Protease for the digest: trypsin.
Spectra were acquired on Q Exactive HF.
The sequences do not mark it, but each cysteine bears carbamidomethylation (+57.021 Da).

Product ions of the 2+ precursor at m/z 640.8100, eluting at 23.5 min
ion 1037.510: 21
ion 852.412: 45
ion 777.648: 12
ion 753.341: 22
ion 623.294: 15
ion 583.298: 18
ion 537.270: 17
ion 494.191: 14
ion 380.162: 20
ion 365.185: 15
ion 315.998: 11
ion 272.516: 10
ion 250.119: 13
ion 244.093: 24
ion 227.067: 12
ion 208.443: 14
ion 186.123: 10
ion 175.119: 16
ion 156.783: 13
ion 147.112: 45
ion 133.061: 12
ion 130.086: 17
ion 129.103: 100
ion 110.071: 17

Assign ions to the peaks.
129.103  y1-H2O
130.086  y1-NH3
147.112  y1
186.123  int GK
227.067  b2-NH3
244.093  b2
365.185  y3
537.270  y5
583.298  y11²⁺
753.341  y7
852.412  y8

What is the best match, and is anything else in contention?
DQGKVTDTASMK
ID confidence: confident

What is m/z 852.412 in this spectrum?
The signal at m/z 852.412 corresponds to y8, namely the last 8 residues (VTDTASMK), charge 1+.

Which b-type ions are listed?
b2.